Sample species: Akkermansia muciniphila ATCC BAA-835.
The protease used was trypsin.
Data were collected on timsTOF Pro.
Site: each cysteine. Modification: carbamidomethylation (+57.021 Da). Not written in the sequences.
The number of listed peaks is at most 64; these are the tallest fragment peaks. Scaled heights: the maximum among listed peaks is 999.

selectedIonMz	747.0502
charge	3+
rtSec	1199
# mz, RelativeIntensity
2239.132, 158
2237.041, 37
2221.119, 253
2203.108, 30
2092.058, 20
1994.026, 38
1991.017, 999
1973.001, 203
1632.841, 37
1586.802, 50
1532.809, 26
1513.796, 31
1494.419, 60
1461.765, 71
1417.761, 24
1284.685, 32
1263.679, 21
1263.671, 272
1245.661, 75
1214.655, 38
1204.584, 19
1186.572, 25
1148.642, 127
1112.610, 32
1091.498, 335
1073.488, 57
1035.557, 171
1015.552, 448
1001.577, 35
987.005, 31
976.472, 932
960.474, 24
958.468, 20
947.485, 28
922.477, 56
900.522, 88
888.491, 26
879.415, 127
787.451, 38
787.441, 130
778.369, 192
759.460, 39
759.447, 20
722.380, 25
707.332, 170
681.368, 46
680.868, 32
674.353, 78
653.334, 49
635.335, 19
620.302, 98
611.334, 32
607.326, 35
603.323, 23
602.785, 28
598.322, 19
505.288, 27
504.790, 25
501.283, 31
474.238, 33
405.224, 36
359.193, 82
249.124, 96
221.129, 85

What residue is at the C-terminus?
It is lysine (K).

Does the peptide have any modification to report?
No, none to report.

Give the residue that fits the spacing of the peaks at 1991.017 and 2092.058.
Difference 101.041, in line with threonine (T) (residue mass 101.048).

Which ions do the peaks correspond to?
359.193 -> y3+ | 620.302 -> y5+ | 707.332 -> y6+ | 778.369 -> y7+ | 879.415 -> y8+ | 976.472 -> y9+ | 1091.498 -> y10+ | 1204.584 -> y11+ | 602.785 -> y11++ | 1586.802 -> y15+ | 947.485 -> y18++ | 1991.017 -> y19+ | 2092.058 -> y20+ | 249.124 -> b2+ | 653.334 -> b6+ | 922.477 -> b9+ | 1035.557 -> b10+ | 1148.642 -> b11+ | 1263.671 -> b12+ | 680.868 -> b13++ | 1461.765 -> b14+ | 1532.809 -> b15+ | 958.468 -> y9-H2O+ | 1073.488 -> y10-H2O+ | 1186.572 -> y11-H2O+ | 1973.001 -> y19-H2O+ | 987.005 -> y19-H2O++ | 635.335 -> b6-H2O+ | 1245.661 -> b12-H2O+ | 722.380 -> b14-H2O++ | 221.129 -> a2+ | 2239.132 -> precursor+ | 405.224 -> PGIH internal | 603.323 -> PGIHPT internal | 611.334 -> PTAIID internal | 681.368 -> b13++ 13C

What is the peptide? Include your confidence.
FTPGIHPTAIIDPTASFNPDK [very strong, 99%]